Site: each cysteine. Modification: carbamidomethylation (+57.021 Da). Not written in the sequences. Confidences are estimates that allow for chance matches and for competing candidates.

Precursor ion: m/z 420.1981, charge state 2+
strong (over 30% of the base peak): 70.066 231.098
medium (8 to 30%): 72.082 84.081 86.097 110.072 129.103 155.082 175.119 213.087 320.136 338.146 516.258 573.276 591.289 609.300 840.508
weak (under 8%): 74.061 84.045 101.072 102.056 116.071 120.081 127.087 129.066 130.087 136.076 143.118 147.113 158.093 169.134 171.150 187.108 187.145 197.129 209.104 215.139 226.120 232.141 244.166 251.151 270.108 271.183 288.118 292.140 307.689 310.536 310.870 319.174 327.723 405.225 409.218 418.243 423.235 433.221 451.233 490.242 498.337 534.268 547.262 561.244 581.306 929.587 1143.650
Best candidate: ETGTEFR
ID confidence: good
Next best: none
PTMs: none
Calculated mass: 838.3821 Da
Precursor mass error: -0.5 ppm
Explained intensity: 26%
Source protein: DNA-(apurinic or apyrimidinic site) endonuclease 2 (SMACR_05405, A0A8S8ZJ57)
Measured neutral mass: 838.382 Da
Order taken from the database: E1-T2, E5-F6
Assigned peaks: 74.06: immonium T | 84.05: immonium E-H2O | 102.06: a1+ | 120.08: immonium F | 158.09: y1-NH3+ | 175.12: y1+ | 213.09: b2-H2O+ | 231.10: b2+ | 270.11: b3-H2O+ | 288.12: b3+ | 433.22: y3-H2O+ | 451.23: y3+ | 534.27: y4-H2O+ | 591.29: y5-H2O+ | 609.30: y5+

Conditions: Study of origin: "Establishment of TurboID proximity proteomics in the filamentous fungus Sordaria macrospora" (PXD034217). Biological source: Sordaria macrospora. Conditions of this sample: material: mycelium; medium: Sordaria Westergaard's medium with 50 nM biotin and 40 mg/L arginine; time: 4 days growth; treatment: biotin boost 10 µM, 30 min; extract: biotin affinity purification (Strep-Tactin). The peptides result from digestion with trypsin. The instrument used was Q Exactive HF. The software merged each recognised isotope cluster into one peak at charge 1.